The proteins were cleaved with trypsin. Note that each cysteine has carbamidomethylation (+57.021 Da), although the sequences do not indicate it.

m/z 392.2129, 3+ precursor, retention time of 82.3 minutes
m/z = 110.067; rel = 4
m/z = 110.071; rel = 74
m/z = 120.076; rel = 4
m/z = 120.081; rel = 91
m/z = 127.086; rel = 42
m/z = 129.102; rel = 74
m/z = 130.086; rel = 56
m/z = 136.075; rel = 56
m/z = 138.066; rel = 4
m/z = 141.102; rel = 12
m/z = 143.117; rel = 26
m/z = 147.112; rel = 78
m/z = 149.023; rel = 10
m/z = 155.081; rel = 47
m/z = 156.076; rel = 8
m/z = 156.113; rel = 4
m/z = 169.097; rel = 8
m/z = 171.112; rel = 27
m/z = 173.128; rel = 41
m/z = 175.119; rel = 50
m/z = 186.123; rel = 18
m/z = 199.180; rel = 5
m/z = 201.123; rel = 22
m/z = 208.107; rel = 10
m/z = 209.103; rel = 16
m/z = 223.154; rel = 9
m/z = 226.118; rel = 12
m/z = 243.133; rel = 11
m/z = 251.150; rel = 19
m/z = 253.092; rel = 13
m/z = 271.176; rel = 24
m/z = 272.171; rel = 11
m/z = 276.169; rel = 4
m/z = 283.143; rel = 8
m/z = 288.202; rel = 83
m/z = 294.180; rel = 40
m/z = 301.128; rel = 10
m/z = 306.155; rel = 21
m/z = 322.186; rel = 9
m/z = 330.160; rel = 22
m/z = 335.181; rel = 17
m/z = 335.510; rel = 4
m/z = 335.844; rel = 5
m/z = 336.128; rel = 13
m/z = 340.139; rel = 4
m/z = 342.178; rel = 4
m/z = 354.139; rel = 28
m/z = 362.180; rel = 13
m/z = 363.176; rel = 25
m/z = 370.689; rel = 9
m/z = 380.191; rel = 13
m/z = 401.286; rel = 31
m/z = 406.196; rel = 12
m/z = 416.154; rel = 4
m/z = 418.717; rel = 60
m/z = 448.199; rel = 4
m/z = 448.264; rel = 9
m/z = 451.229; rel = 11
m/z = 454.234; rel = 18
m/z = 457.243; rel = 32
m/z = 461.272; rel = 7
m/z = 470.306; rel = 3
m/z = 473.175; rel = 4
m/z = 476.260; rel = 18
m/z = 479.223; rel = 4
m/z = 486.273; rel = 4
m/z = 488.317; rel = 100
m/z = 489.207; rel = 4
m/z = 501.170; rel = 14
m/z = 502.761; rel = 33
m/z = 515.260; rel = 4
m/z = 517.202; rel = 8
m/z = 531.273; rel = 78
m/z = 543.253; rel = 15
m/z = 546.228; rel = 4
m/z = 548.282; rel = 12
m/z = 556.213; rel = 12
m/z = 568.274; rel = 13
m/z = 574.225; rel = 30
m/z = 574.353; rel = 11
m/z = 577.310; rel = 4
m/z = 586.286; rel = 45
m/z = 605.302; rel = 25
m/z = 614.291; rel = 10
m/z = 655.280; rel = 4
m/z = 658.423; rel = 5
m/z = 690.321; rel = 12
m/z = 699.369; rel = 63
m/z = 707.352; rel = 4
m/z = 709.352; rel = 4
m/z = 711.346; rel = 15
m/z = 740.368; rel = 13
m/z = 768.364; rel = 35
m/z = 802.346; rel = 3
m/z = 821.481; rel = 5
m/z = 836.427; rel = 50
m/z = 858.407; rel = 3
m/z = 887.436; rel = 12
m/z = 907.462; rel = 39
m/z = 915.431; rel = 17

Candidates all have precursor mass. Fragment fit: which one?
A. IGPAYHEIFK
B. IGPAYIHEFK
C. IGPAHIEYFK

(C)
The matched b and y ions number 10 for A, 9 for B and 13 for C.

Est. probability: 99%
Identified fragments: imm(H) = 110.07; imm(F) = 120.08; GP-28 internal = 127.09; y1-18 = 129.10; y1-17 = 130.09; imm(Y) = 136.08; PA-28 internal = 141.10; a2 = 143.12; y1 = 147.11; GP internal = 155.08; PA internal = 169.10; b2 = 171.11; AH internal = 209.10; HI-28 internal = 223.15; GPA internal = 226.12; IE internal = 243.13; HI internal = 251.15; y2-18 = 276.17; y2 = 294.18; PAH internal = 306.16; AHI internal = 322.19; y8^3 = 335.51; HIE-18 internal = 362.18; GPAH internal = 363.18; HIE internal = 380.19; IEY internal = 406.20; y6^2 = 418.72; a5 = 448.26; AHIE internal = 451.23; y7^2 = 454.23; y3 = 457.24; b5 = 476.26; y8^2 = 502.76; y9^2 = 531.27; HIEY internal = 543.25; PAHIE internal = 548.28; y4-18 = 568.27; y4 = 586.29; y5 = 699.37; PAHIEY internal = 711.35; y6 = 836.43; y7 = 907.46